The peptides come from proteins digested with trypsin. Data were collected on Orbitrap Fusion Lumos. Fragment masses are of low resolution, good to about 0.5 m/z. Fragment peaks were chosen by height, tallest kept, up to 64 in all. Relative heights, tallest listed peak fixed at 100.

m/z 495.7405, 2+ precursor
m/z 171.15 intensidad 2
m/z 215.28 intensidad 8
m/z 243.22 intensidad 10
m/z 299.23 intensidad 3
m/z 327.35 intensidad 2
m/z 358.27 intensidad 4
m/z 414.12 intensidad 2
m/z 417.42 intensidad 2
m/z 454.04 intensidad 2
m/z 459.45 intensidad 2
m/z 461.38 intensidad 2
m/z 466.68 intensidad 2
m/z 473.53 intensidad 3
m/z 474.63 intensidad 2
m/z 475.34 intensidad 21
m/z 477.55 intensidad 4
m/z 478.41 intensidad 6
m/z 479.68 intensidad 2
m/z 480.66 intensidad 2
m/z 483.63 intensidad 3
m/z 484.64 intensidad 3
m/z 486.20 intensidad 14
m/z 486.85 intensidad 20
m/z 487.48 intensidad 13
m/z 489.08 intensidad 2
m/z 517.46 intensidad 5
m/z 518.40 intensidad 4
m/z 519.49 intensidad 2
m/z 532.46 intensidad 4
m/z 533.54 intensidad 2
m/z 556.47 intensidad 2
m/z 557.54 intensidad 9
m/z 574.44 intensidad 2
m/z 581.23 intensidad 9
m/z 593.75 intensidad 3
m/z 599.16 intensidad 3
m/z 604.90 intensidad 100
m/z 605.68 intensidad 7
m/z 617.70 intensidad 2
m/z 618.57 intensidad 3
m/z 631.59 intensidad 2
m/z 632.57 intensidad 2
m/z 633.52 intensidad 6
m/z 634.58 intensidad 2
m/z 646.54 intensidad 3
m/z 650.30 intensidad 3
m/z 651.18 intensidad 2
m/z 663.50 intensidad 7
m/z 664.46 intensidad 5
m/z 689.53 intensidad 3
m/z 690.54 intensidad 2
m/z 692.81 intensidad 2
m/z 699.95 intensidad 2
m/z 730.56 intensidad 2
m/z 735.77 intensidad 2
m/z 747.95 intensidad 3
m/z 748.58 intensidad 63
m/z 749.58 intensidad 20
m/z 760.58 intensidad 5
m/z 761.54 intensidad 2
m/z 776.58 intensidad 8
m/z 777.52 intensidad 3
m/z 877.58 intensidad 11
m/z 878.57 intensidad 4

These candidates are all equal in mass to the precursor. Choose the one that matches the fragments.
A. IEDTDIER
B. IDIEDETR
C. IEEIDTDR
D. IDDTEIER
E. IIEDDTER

A, sequence IEDTDIER. A count of matched b and y ions gives 9 for A, 1 for B, 3 for C, 3 for D and 1 for E.

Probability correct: 95%
Ions assigned: 215.28 = a2 | 243.22 = b2 | 358.27 = b3 | 417.42 = y3 | 459.45 = b4 | 486.85 = precursor-18^2 | 532.46 = y4 | 574.44 = b5 | 633.52 = y5 | 634.58 = y5 iso1 | 748.58 = y6 | 749.58 = y6 iso1 | 877.58 = y7 | 878.57 = y7 iso1